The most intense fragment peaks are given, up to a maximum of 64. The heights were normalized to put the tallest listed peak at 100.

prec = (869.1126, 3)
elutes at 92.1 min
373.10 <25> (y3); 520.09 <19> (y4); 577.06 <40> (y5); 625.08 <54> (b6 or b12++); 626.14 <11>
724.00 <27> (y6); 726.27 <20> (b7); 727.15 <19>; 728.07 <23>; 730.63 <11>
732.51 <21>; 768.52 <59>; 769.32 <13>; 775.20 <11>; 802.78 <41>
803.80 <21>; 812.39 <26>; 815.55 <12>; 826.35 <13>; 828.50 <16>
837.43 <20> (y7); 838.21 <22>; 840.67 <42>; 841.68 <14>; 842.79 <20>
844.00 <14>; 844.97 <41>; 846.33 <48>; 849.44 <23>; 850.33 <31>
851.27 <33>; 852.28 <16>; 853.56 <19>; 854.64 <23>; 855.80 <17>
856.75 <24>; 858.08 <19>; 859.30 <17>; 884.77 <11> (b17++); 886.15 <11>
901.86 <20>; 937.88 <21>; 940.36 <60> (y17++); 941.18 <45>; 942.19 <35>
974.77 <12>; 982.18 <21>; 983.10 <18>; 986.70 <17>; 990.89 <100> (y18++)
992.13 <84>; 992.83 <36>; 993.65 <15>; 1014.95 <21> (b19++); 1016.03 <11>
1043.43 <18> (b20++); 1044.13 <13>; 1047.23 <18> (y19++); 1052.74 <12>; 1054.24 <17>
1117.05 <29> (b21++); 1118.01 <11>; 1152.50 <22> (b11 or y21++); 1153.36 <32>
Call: SDVPIITPSELPEADGFIFGFPTR - 0.90
Mods: none
Calculated mass: 2604.3112 Da
Bonds covered: 8 of 23
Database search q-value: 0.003
Observed mass: 2604.316 Da

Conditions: Protein digestion was performed with trypsin. How were the ions fragmented? By CID. Fragment masses are of low resolution, good to about 0.5 m/z.